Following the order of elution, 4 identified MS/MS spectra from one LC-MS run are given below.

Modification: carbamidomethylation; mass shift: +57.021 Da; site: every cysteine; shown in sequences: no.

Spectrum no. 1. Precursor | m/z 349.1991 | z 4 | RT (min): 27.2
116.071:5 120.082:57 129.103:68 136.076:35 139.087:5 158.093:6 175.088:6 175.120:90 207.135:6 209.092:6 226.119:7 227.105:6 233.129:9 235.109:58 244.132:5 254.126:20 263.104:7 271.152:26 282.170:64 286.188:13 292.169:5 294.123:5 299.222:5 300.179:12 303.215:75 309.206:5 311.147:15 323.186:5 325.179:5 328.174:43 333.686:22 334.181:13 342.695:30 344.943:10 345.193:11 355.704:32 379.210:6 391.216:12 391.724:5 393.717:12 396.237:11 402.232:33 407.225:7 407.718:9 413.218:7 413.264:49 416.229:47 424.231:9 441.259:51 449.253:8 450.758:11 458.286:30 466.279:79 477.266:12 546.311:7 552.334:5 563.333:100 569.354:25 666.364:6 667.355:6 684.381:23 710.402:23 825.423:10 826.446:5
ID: NRGLKDFPYKR (99%)
Assignments: 563.333 [y4+] | 175.120 [y1+] | 466.279 [y3+] | 303.215 [y2+] | 282.170 [y4++] | 235.109 [DF-CO internal] | 120.082 [F immonium] | 441.259 [b4+] | 413.264 [a4+] | 416.229 [b7++] | 328.174 [b3+] | 136.076 [Y immonium] | 355.704 [y5++] | 342.695 [b6++] | 271.152 [b2+] | 569.354 [b5+] | 710.402 [y5+] | 684.381 [b6+] | 333.686 [b6-H2O++] | 254.126 [b2-NH3+] | 311.147 [b3-NH3+] | 286.188 [y2-NH3+] | 334.181 [b6-NH3++] | 477.266 [y7++] | 300.179 [a3+] | 345.193 [precursor-NH3++++ isotope] | 344.943 [precursor-NH3++++] | 825.423 [y6+] | 407.718 [b7-NH3++] | 424.231 [b4-NH3+] | 449.253 [y3-NH3+] | 413.218 [y6++] | 263.104 [DF internal] | 546.311 [y4-NH3+] | 407.225 [b10+++] | 667.355 [b6-NH3+] | 666.364 [b6-H2O+] | 158.093 [y1-NH3+] | 292.169 [YK internal] | 244.132 [KD internal]

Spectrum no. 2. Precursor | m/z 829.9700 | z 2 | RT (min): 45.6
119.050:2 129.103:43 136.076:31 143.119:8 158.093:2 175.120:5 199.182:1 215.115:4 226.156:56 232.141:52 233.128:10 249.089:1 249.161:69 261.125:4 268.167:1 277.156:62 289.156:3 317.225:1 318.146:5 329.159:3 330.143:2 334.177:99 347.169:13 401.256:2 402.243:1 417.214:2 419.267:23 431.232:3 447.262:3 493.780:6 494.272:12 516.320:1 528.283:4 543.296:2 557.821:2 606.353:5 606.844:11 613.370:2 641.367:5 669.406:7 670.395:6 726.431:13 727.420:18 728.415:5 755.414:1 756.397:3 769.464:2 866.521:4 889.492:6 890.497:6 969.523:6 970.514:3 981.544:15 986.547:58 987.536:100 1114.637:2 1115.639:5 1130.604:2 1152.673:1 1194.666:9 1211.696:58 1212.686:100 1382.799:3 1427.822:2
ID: YLGIPKPYGPIIN[+0.9840]GR (99%)
Assignments: 1212.686 [y11+] | 987.536 [y9+] | 334.177 [b3+] | 249.161 [a2+] | 277.156 [b2+] | 226.156 [PK internal] | 232.141 [y2+] | 136.076 [Y immonium] | 419.267 [a4+] | 727.420 [y7+] | 347.169 [y3+] | 494.272 [y9++] | 606.844 [y11++] | 233.128 [PY-CO internal] | 670.395 [y6+] | 175.120 [y1+] | 641.367 [PYGPII internal] | 1115.639 [y10+] | 318.146 [PYG internal] | 528.283 [PYGPI internal] | 215.115 [y2-NH3+] | 261.125 [PY internal] | 1382.799 [y13+] | 970.514 [y9-NH3+] | 329.159 [y3-H2O+] | 431.232 [YGPI internal] | 447.262 [b4+] | 769.464 [b7+] | 543.296 [PKPYG internal] | 330.143 [y3-NH3+] | 158.093 [y1-NH3+] | 268.167 [GIP internal]

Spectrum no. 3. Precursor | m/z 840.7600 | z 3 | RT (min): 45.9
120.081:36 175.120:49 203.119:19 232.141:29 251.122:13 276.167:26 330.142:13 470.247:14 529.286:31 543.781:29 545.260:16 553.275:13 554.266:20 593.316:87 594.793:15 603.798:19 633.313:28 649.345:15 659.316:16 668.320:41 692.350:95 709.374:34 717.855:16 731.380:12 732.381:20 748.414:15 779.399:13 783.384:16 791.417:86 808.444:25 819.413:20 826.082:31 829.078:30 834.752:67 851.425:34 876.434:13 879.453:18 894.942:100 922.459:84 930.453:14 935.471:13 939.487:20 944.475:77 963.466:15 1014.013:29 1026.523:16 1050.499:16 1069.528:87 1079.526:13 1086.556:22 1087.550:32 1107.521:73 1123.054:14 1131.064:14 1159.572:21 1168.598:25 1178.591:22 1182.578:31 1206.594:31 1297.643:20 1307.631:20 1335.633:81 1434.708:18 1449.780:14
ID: GANSFRVSGSSGVEVFMVYNRTR (90%)
Assignments: 894.942 [y16++] | 692.350 [y5-NH3+] | 593.316 [y9++] | 1069.528 [y8-NH3+] | 791.417 [y6-NH3+] | 922.459 [y7-NH3+] | 1335.633 [b14+] | 944.475 [y17++] | 1107.521 [b12+] | 834.752 [precursor-H2O+++] | 175.120 [y1+] | 668.320 [b14++] | 120.081 [F immonium] | 851.425 [y15++] | 709.374 [y5+] | 1087.550 [y19-NH3++] | 1206.594 [b13+] | 529.286 [y4-NH3+] | 543.781 [y8++] | 1014.013 [y18-NH3++] | 633.313 [b6+] | 276.167 [y2+] | 1168.598 [y9-NH3+] | 808.444 [y6+] | 1178.591 [a13+] | 1086.556 [y8+] | 1307.631 [a14+] | 939.487 [y7+] | 819.413 [b8+] | 732.381 [b7+] | 554.266 [b12++] | 1297.643 [y10-NH3+] | 603.798 [b13++] | 1434.708 [b15+] | 545.260 [b12-H2O++] | 1050.499 [b11+] | 717.855 [b15++] | 659.316 [b14-H2O++] | 963.466 [b10+] | 594.793 [b13-H2O++] | 1123.054 [b21++] | 470.247 [y7++] | 1131.064 [y20-NH3++] | 1079.526 [a12+] | 935.471 [y17-H2O++] | 876.434 [b9+] | 330.142 [b4+] | 779.399 [y13++]

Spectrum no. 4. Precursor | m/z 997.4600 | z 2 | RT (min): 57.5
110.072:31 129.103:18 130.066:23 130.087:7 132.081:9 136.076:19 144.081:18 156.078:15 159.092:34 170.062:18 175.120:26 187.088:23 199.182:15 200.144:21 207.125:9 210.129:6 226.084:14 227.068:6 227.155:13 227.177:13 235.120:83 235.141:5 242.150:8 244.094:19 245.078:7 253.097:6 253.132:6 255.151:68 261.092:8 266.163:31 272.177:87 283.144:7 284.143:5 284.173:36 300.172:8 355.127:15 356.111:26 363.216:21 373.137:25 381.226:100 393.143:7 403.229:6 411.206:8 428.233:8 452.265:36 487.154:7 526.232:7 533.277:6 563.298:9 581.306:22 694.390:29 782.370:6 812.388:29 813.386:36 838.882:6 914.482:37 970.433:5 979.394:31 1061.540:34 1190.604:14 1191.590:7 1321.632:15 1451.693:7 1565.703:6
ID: WIQDEMEFGYIEAPHK as its M+1 isotope (85%)
Assignments: 381.226 [y3+] | 272.177 [a2+] | 235.120 [PH internal] | 914.482 [y8+] | 452.265 [y4+] | 284.173 [y2+] | 1061.540 [y9+] | 159.092 [W immonium] | 266.163 [y2-H2O+] | 110.072 [H immonium] | 694.390 [y6+] | 373.137 [QDE internal] | 581.306 [y5+] | 363.216 [y3-H2O+] | 136.076 [Y immonium] | 244.094 [QD internal] | 129.103 [y1-H2O+] | 1321.632 [y11+] | 355.127 [QDE-H2O internal] | 1190.604 [y10+] | 563.298 [y5-H2O+] | 207.125 [PH-CO internal] | 261.092 [EM internal] | 411.206 [b3-NH3+] | 300.172 [b2+] | 242.150 [IQ internal] | 428.233 [b3+] | 130.087 [y1-NH3+] | 526.232 [b4-NH3+] | 245.078 [DE internal] | 227.068 [DE-H2O internal] | 838.882 [y14-NH3++] | 1565.703 [y13+]

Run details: The origin of the sample is Homo sapiens. The digesting enzyme was trypsin. The method of fragmentation was HCD.